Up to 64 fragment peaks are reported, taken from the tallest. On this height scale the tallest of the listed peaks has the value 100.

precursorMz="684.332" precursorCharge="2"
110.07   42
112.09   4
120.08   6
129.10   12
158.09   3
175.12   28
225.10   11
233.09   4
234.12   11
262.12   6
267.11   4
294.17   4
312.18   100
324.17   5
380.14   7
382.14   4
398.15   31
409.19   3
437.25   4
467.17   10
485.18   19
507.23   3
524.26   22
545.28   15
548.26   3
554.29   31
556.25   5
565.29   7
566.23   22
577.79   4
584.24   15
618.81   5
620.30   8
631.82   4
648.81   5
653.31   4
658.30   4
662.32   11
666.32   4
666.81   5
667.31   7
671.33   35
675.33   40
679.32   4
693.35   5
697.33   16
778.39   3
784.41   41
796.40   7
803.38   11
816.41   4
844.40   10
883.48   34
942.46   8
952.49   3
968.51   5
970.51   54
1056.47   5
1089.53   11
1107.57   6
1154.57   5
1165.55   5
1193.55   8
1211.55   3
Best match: MEHSVIFPDHR
Confidence: 0.99
Mods: none | Chemical formula: C60H90N18O17S | Calculated mass: 1366.6452 Da | Matched intensity: 74% | Cleavages seen: 9 of 10 | Source protein: Aldo/keto reductase (Amuc_1775, B2UMN7) | Residues: 2-12 | Organism: Akkermansia muciniphila | Order not shown by the fragments: P8-D9
Fragment ions:
imm(H) 110.07
imm(R-NH3) 112.09
imm(F) 120.08
y1-NH3 158.09
y1 175.12
internal-HS 225.10
a2 233.09
internal-EH 267.11
y2-H2O 294.17
y2 312.18
internal-HSV 324.17
b3-H2O 380.14
b3 398.15
internal-HSVI 437.25
b4-H2O 467.17
b4 485.18
y4-NH3 507.23
y4 524.26
y9-H2O 2+ 545.28
y9 2+ 554.29
y10 2+ 618.81
y5-H2O 653.31
y5 671.33
precursor-H2O 2+ 675.33
b6-H2O 679.32
b6 697.33
y6 784.41
b7 844.40
y7 883.48
y8 970.51
b9 1056.47
y9 1107.57

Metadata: Origin (species): Akkermansia muciniphila ATCC BAA-835. Sample conditions: strain: MucT (ATCC BAA-835); material: cells; medium: basal medium; treatment: vehicle control; time: 21 h. The digest was prepared with trypsin. MS instrument: Orbitrap Exploris 480 | fragmentation: HCD.